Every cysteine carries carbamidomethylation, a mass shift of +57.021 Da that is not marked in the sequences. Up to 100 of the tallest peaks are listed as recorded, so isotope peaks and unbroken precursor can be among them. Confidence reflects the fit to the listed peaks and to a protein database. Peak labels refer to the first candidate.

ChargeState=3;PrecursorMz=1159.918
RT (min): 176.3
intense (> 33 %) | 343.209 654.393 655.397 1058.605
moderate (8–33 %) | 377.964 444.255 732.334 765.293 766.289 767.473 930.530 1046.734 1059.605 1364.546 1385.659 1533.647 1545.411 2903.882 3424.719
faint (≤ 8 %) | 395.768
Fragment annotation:
- y3+, 343.209
- y4+, 444.255
- y6+, 654.393
- y6+ M+1, 655.397
- b7+, 765.293
- b7+ M+1, 766.289
- y7+, 767.473
- y8+, 930.530
- y10+, 1058.605
- y10+ M+1, 1059.605
Suggested sequence: MANEGFDPSVLSDPLYVLDQDIGAYLPLTPAR (60%); alternatively another sequence or form (40%)
Measured neutral mass: 3476.732 Da

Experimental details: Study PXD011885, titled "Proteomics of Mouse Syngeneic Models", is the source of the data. The sample originates from Mus musculus. Conditions of this sample: strain: EMT6; tumor type: breast cancer; extract: membrane-enriched fraction. The digest was prepared with trypsin. The instrument in this experiment was Q Exactive; ions were fragmented by HCD.